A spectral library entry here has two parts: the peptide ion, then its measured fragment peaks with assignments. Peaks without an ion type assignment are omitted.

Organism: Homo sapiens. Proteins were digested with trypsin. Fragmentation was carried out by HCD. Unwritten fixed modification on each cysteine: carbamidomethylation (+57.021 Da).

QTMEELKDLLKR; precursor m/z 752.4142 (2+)
picco 101.0716 int. 44 = a1+ | picco 104.0535 int. 47 = immonium M | picco 175.1194 int. 206 = y1+ | picco 199.1809 int. 168 = internal LL-CO | picco 202.1188 int. 30 = a2+ | picco 212.1034 int. 78 = b2-H2O+ | picco 227.1759 int. 96 = internal LL | picco 230.1140 int. 83 = b2+
picco 259.0932 int. 31 = internal EE | picco 261.0910 int. 50 = internal ME | picco 303.2148 int. 41 = y2+ | picco 343.1439 int. 32 = b3-H2O+ | picco 344.1277 int. 44 = b3-NH3+ | picco 390.1341 int. 27 = internal MEE | picco 416.2990 int. 41 = y3+ | picco 473.1700 int. 50 = b4-NH3+
picco 529.3832 int. 132 = y4+ | picco 601.2293 int. 28 = b5-H2O+ | picco 602.2147 int. 30 = b5-NH3+ | picco 637.8619 int. 95 = y10++ | picco 644.4105 int. 132 = y5+ | picco 688.3862 int. 68 = y11++ | picco 743.4094 int. 493 = precursor-H2O++ | picco 743.9046 int. 999 = precursor-NH3++
picco 772.5046 int. 150 = y6+ | picco 885.5893 int. 125 = y7+ | picco 958.4222 int. 28 = b8-NH3+ | picco 1014.6322 int. 94 = y8+ | picco 1143.6758 int. 97 = y9+ | picco 1274.7168 int. 107 = y10+
Confidence: 99%

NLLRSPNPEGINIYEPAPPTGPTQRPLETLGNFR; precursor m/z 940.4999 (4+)
picco 120.0810 int. 26 = immonium F | picco 136.0758 int. 73 = immonium Y | picco 141.1025 int. 27 = internal PA-CO | picco 169.0974 int. 31 = internal PA | picco 175.1193 int. 35 = y1+ | picco 200.1397 int. 110 = a2+ | picco 227.1029 int. 22 = internal PE | picco 228.1348 int. 87 = b2+
picco 265.1186 int. 31 = internal YE-CO | picco 284.1243 int. 31 = internal PEG | picco 285.1551 int. 24 = internal GIN | picco 293.1145 int. 34 = internal YE | picco 341.2187 int. 28 = b3+ | picco 391.1974 int. 21 = internal NIY | picco 497.3191 int. 37 = b4+ | picco 531.2747 int. 23 = b10-NH3++
picco 539.7860 int. 82 = b10++ | picco 584.3512 int. 29 = b5+ | picco 596.3284 int. 75 = b11++ | picco 627.6710 int. 358 = y17+++ | picco 644.3475 int. 78 = b12-H2O++ | picco 644.8469 int. 85 = b12-H2O++ isotope | picco 653.3486 int. 93 = b12++ | picco 701.3782 int. 26 = b13-NH3++
picco 707.3840 int. 30 = y6+ | picco 709.8907 int. 159 = b13++ | picco 793.4255 int. 32 = y14++ | picco 795.4474 int. 188 = b7+ | picco 843.9448 int. 26 = y15++ | picco 855.9461 int. 32 = b15++ | picco 892.4764 int. 96 = y16++ | picco 932.4920 int. 78 = y8-NH3+
picco 976.5225 int. 55 = y18++ | picco 1003.5341 int. 22 = b9-H2O+ | picco 1016.5380 int. 38 = y19-NH3++ | picco 1021.5414 int. 84 = b9+ | picco 1025.0476 int. 999 = y19++ | picco 1078.5647 int. 121 = b10+ | picco 1080.5665 int. 74 = y20-H2O++ | picco 1089.5688 int. 182 = y20++
picco 1163.6589 int. 26 = a11+ | picco 1171.1011 int. 344 = y21++ | picco 1191.6498 int. 97 = b11+ | picco 1227.6466 int. 46 = y22++ | picco 1284.6700 int. 49 = y23++ | picco 1305.6936 int. 80 = b12+ | picco 1390.7784 int. 22 = a13+ | picco 1418.7791 int. 45 = b13+
picco 1710.8849 int. 59 = b15+
Confidence: 99%

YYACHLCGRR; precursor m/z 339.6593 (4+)
picco 110.0718 int. 62 = immonium H | picco 112.0875 int. 12 = immonium R-NH3 | picco 133.0434 int. 30 = immonium C(cam) | picco 136.0759 int. 999 = immonium Y | picco 175.1194 int. 66 = y1+ | picco 207.1133 int. 121 = internal YA-CO | picco 235.1081 int. 10 = internal YA | picco 266.8105 int. 31 = y6+++
picco 274.6404 int. 29 = y4++ | picco 298.0967 int. 12 = internal CH | picco 299.1392 int. 67 = a2+ | picco 320.1541 int. 74 = y7+++ | picco 331.1817 int. 87 = y5++ | picco 343.8335 int. 87 = y8+++ | picco 391.1971 int. 40 = y6-NH3++ | picco 398.1872 int. 99 = y9+++
picco 399.7112 int. 198 = y6++ | picco 471.2144 int. 49 = y7-NH3++ | picco 479.7271 int. 294 = y7++ | picco 506.7326 int. 42 = y8-NH3++ | picco 515.2457 int. 279 = y8++ | picco 531.2448 int. 12 = y4-NH3+ | picco 548.2744 int. 12 = y4+ | picco 644.3277 int. 22 = y5-NH3+
Confidence: 99%